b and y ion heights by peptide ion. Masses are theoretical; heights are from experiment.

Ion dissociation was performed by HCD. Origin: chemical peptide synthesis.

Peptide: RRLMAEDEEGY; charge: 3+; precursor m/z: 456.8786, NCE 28
182.081	94	y1
239.103	26	y2
314.689	1	b5(2+)
379.211	5	b6(2+)
436.724	63	b7(2+)
501.245	58	b8(2+)
565.767	74	b9(2+)
594.277	100	b10(2+)

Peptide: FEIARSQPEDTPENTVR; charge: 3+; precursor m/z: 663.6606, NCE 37
175.119	22	y1
274.187	5	y2
277.118	47	b2
358.190	20	y6(2+)
375.235	9	y3
390.202	3	b3
408.714	1	y7(2+)
489.278	34	y4
579.275	4	y10(2+)
617.341	8	b5
618.321	25	y5
704.373	8	b6
715.373	100	y6
764.871	5	y13(2+)
800.390	29	y14(2+)
816.421	51	y7
832.431	44	b7
856.932	83	y15(2+)
921.453	20	y16(2+)
931.448	34	y8
1058.526	6	b9
1060.491	12	y9
1157.543	21	y10
1173.553	23	b10
1274.601	3	b11
1372.634	5	y12

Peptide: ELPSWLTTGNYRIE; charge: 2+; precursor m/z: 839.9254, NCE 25
148.060	1	y1
243.134	5	b2
261.145	2	y2
340.187	1	b3
417.246	3	y3
427.219	1	b4
580.309	3	y4
613.298	3	b5
626.820	2	y10(2+)
670.336	1	y11(2+)
694.352	3	y5
709.857	9	b12(2+)
718.862	100	y12(2+)
726.382	5	b6
751.373	10	y6
766.399	1	b13(2+)
775.404	2	y13(2+)
852.421	11	y7
928.477	1	b8
953.469	27	y8
1066.553	16	y9
1252.632	4	y10
1262.605	1	b11
1339.664	3	y11
1418.706	1	b12
1436.717	7	y12

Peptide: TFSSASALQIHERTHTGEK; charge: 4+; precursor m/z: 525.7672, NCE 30
147.113	11	y1
249.123	28	b2
333.177	8	y3
336.155	6	b3
434.225	10	y4
479.241	3	y8(2+)
483.592	3	y12(3+)
507.271	13	y13(3+)
536.281	21	y14(3+)
547.771	22	y9(2+)
559.960	13	y15(3+)
588.971	4	y16(3+)
604.313	24	y10(2+)
617.982	17	y17(3+)
668.342	39	y11(2+)
724.884	50	y12(2+)
760.402	45	y13(2+)
803.918	100	y14(2+)
839.437	77	y15(2+)
882.953	16	y16(2+)
926.469	4	y17(2+)

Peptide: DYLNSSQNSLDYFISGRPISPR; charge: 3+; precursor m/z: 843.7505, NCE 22
279.098	49	b2
391.735	1	y7(2+)
392.182	23	b3
435.251	5	y8(2+)
491.793	2	y9(2+)
506.225	10	b4
565.327	2	y10(2+)
569.341	1	y5
593.257	11	b5
646.859	8	y11(2+)
680.289	2	b6
704.373	7	y12(2+)
760.915	7	y13(2+)
804.431	19	y14(2+)
808.347	2	b7
861.452	36	y15(2+)
922.390	1	b8
925.481	25	y16(2+)
968.997	56	y17(2+)
1009.422	1	b9
1012.513	72	y18(2+)
1069.535	100	y19(2+)
1126.077	18	y20(2+)

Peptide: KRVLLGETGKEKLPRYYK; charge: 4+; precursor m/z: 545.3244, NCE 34
147.113	100	y1
249.182	9	b4(2+)
285.203	7	b2
305.724	20	b5(2+)
363.700	12	y5(2+)
384.272	8	b3
398.756	17	b7(2+)
420.242	6	y6(2+)
427.915	11	y10(3+)
447.273	14	b12(3+)
461.598	44	y11(3+)
473.239	10	y3
484.290	15	y7(2+)
484.968	10	b13(3+)
497.356	32	b4
523.619	14	y13(3+)
548.811	17	y8(2+)
561.314	8	y14(3+)
606.359	26	b11(2+)
610.440	11	b5
612.859	20	y9(2+)
641.369	50	y10(2+)
667.461	16	b6
678.062	29	b17(3+)
684.065	29	y17(3+)
691.893	71	y11(2+)
726.393	99	y5
784.925	54	y13(2+)
796.504	30	b7
839.477	36	y6
1096.615	12	y8

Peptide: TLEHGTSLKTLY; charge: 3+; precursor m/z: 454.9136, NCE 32
182.081	100	y1
215.139	74	b2
241.124	5	b4(2+)
295.165	32	y2
344.182	3	b3
396.213	6	y3
481.241	9	b4
484.264	22	b9(2+)
510.280	52	y9(2+)
524.308	32	y4
534.788	9	b10(2+)
538.262	13	b5
574.801	11	y10(2+)
591.330	4	b11(2+)
631.343	20	y11(2+)
637.392	13	y5
639.310	7	b6
724.424	12	y6
726.342	12	b7
825.472	5	y7
839.426	13	b8
882.493	24	y8
967.521	15	b9
1019.552	5	y9

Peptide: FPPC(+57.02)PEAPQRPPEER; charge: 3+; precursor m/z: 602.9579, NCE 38
175.119	34	y1
245.128	12	b2
304.162	29	y2
504.765	10	y8(2+)
530.257	2	y4
540.283	29	y9(2+)
604.805	3	y10(2+)
627.310	21	y5
653.331	68	y11(2+)
733.346	24	y12(2+)
781.873	100	y13(2+)
830.399	3	y14(2+)
911.469	9	y7
1008.522	2	y8
1079.559	1	y9
1305.655	3	y11

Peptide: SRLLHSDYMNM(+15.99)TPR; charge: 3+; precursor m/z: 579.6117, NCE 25
175.119	7	y1
244.140	4	b2
272.172	18	y2
304.187	49	b5(2+)
317.652	3	y5(2+)
347.703	30	b6(2+)
373.219	17	y3
383.173	6	y6(2+)
405.217	100	b7(2+)
464.704	14	y7(2+)
470.309	23	b4
486.749	77	b8(2+)
520.255	11	y4
552.269	49	b9(2+)
565.734	9	y9(2+)
607.367	39	b5
609.290	17	b10(2+)
634.298	36	y5
682.808	14	b11(2+)
733.332	8	b12(2+)
747.347	5	y12(2+)
765.338	38	y6
809.426	17	b7
928.402	30	y7
972.490	10	b8
1043.428	16	y8
1103.530	3	b9
1130.460	21	y9

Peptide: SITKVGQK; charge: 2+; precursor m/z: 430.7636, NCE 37
147.113	91	y1
201.123	49	b2
216.134	6	y4(2+)
275.171	8	y2
302.171	6	b3
330.706	8	y6(2+)
332.193	66	y3
431.261	88	y4
559.356	28	y5
660.404	100	y6

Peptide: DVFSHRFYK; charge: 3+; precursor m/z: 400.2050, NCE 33
147.113	42	y1
215.103	18	b2
307.176	2	y4(2+)
310.176	15	y2
375.706	66	y5(2+)
419.222	100	y6(2+)
457.245	10	y3
492.756	71	y7(2+)
542.290	1	y8(2+)
613.346	30	y4
750.405	37	y5
837.437	41	y6
984.505	2	y7

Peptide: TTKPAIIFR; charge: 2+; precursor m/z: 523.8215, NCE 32
175.119	2	y1
203.103	4	b2
322.187	1	y2
331.198	1	b3
358.726	5	y6(2+)
422.774	10	y7(2+)
435.271	2	y3
473.298	1	y8(2+)
548.355	3	y4
619.393	5	y5
716.445	100	y6
844.540	9	y7

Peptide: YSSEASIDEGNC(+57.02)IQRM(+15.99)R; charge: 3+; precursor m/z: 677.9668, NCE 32
175.119	17	y1
251.103	45	b2
338.135	4	b3
467.177	3	b4
525.750	17	y8(2+)
590.271	47	y9(2+)
647.785	40	y10(2+)
704.327	30	y11(2+)
747.843	79	y12(2+)
783.362	83	y13(2+)
847.883	28	y14(2+)
891.399	100	y15(2+)
934.915	55	y16(2+)